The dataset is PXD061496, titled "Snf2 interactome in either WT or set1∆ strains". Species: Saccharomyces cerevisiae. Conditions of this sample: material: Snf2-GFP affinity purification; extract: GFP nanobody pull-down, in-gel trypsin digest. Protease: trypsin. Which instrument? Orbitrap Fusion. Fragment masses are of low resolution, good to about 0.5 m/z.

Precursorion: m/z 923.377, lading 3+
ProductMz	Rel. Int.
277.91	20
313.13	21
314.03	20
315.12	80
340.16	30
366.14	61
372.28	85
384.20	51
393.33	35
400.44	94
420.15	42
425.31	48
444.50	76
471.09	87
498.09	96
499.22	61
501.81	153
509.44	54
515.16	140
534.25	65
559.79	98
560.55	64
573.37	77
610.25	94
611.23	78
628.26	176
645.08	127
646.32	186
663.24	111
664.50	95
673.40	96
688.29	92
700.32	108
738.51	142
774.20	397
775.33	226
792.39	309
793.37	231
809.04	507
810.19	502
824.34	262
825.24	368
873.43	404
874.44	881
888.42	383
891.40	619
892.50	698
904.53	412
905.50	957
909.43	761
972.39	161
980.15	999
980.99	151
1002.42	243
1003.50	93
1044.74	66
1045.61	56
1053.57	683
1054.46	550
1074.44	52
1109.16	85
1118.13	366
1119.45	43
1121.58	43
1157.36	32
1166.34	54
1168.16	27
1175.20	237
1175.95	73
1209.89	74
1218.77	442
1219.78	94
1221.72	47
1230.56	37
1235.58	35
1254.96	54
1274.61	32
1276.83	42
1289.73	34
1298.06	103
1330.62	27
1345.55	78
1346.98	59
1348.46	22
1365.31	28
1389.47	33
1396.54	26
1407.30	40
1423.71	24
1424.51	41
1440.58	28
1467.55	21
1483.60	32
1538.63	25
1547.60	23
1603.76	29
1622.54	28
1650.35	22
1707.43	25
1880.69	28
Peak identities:
980.15: y17(2+)
909.43: b9
1053.57: y18(2+)
891.40: b9-H2O
1218.77: y21(2+)
774.20: y13(2+)
888.42: y7
825.24: y14(2+)
1118.13: y19(2+)
792.39: b8-H2O
1002.42: y8
1175.20: y20(2+)
501.81: y8(2+)
663.24: b7
673.40: y11(2+)
1003.50: y8 iso1
1109.16: y19-H2O(2+)
315.12: b4-H2O
1345.55: y11
573.37: y4
534.25: b6
1221.72: b12
420.15: b5
1230.56: y10
1880.69: b18
1538.63: b15
1423.71: b14
1547.60: y13
Interpretation: SSSASNEFVPNTSDN[+0.9840]NNNSNNHNM[+15.9949]R
Confidence: about even, 60%
Also possible: SSSASNEFVPNTSDNNN[+0.9840]NSNNHNM[+15.9949]R - less likely, 15%; SSSASNEFVPNTSDNN[+0.9840]NNSNNHNM[+15.9949]R - less likely, 10%
Positional isomers that this scan does not fully resolve.